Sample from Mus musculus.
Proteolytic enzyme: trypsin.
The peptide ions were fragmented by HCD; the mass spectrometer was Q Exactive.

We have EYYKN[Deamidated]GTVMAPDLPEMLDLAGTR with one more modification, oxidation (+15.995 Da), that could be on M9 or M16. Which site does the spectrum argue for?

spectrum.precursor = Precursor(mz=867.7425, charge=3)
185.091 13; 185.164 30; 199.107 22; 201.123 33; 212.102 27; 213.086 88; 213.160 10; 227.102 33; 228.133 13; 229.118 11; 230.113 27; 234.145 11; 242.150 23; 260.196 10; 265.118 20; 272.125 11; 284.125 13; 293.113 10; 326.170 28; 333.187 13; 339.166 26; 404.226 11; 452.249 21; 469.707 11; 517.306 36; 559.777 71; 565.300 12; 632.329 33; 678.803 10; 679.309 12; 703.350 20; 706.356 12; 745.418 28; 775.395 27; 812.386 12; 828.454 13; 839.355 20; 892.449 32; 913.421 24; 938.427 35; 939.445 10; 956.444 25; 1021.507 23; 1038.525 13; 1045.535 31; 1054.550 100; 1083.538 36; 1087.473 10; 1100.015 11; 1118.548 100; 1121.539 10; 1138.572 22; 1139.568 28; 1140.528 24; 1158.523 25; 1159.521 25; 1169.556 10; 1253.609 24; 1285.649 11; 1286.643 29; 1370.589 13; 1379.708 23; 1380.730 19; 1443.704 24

Assigned site M16: EYYKN[Deamidated]GTVMAPDLPEM[Oxidation]LDLAGTR. The site that agrees with y10^2 at 559.777, y8 at 892.449 and y10 at 1118.548 is M16 and not M9.

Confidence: 0.95
Ions assigned: 333.187 y3; 404.226 y4; 517.306 y5; 632.329 y6; 745.418 y7; 892.449 y8; 1021.507 y9; 1118.548 y10; 559.777 y10^2; 1443.704 y13; 293.113 b2; 956.444 b8; 1087.473 b9; 1158.523 b10; 1370.589 b12; 828.454 y8-CH4SO; 1054.550 y10-CH4SO; 1379.708 y13-CH4SO; 284.125 b4-NH3^2; 839.355 b7-H2O; 938.427 b8-H2O; 265.118 a2; 212.102 int AGT-H2O; 230.113 int AGT; 242.150 int LAG; 326.170 int PDL; 1159.521 b10+i